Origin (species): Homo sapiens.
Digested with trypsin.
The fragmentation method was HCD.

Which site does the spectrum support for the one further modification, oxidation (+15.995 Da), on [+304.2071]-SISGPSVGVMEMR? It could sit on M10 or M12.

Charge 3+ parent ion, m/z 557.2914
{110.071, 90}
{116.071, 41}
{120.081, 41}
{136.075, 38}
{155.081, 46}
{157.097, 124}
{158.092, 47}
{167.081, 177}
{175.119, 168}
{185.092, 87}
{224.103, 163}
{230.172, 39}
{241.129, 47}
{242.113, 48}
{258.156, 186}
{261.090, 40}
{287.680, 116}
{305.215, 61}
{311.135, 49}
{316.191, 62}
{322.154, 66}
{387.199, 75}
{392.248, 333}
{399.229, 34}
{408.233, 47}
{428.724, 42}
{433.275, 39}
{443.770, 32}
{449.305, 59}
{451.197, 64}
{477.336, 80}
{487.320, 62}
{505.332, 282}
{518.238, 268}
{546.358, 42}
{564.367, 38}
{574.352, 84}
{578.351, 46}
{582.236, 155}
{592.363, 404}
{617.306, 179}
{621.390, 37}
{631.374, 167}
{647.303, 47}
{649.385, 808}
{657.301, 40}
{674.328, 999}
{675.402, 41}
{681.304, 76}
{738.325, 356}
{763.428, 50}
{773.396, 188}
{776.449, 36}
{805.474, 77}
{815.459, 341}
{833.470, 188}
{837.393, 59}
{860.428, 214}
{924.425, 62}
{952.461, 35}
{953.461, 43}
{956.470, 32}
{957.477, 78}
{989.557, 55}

There is a fit between y2 at 322.154 and y3 at 451.197 and M12, and none between y2 at 322.154 and y3 at 451.197 and M10. M12 is the site: [+304.2071]-SISGPSVGVMEM[+15.9949]R.

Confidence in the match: firm
Fragment ions:
y6-CH4SO: 674.33
b4: 649.39
b3: 592.36
y6: 738.33
b6-H2O: 815.46
b1: 392.25
b2: 505.33
y4-CH4SO: 518.24
y8-CH4SO: 860.43
y7-CH4SO: 773.40
b6: 833.47
y2-CH4SO: 258.16
y5-CH4SO: 617.31
internal-PS-H2O: 167.08
y1: 175.12
b4-H2O: 631.37
internal-SGP-H2O: 224.10
y4: 582.24
internal-VG: 157.10
internal-PS: 185.09
b3-H2O: 574.35
a2: 477.34
y9-CH4SO: 957.48
a6: 805.47
y5: 681.30
y3-CH4SO: 387.20
y2: 322.15
y3: 451.20
y8: 924.43
b2-H2O: 487.32
intact tag: 305.22
y7: 837.39
b8: 989.56
internal-SGP: 242.11
y1-NH3: 158.09
internal-GP: 155.08
internal-ME: 261.09
a3: 564.37
a4: 621.39